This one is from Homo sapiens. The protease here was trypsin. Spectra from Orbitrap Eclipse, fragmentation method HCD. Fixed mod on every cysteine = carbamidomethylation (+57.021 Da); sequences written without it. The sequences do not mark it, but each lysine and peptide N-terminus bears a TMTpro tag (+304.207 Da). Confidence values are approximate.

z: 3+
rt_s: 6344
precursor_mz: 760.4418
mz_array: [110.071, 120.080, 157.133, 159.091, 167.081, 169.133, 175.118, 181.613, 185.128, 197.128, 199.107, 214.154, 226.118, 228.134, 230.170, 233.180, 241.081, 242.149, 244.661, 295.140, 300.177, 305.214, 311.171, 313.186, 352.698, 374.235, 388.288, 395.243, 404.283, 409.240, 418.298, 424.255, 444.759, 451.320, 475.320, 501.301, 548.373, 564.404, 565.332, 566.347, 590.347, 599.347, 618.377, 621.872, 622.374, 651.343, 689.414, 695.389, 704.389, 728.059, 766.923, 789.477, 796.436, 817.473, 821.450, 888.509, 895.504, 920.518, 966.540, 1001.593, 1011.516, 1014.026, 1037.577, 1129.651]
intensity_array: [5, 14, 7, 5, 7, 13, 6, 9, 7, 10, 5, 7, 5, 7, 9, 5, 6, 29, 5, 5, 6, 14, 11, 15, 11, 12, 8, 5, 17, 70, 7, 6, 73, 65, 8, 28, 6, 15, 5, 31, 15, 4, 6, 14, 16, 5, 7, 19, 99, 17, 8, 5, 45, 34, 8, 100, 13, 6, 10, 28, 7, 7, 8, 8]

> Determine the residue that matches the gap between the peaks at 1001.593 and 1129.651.
That is a gap of 128.058, so it matches glutamine (Q) (residue mass 128.059).

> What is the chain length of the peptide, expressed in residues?
16 amino acid residues.

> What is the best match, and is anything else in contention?
VADNLAIQLAAVTEDK - very high

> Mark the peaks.
157.133 (internal-LA-CO), 185.128 (internal-LA), 214.154 (internal-IQ-CO), 228.134 (internal-NL), 242.149 (internal-IQ), 305.214 (whole tag), 313.186 (internal-AIQ), 404.283 (b1), 451.320 (y1), 475.320 (b2), 566.347 (y2), 590.347 (b3), 695.389 (y3), 704.389 (b4), 789.477 (a5), 796.436 (y4), 817.473 (b5), 888.509 (b6), 895.504 (y5), 966.540 (y6), 1001.593 (b7), 1037.577 (y7), 1129.651 (b8)

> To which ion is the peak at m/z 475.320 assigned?
At m/z 475.320: b2, corresponding to the first 2 residues (VA), charge 1+.

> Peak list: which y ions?
y1, y2, y3, y4, y5, y6 and y7.

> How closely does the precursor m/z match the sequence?
Calculation gives m/z 760.4416, hence an error of +0.3 ppm.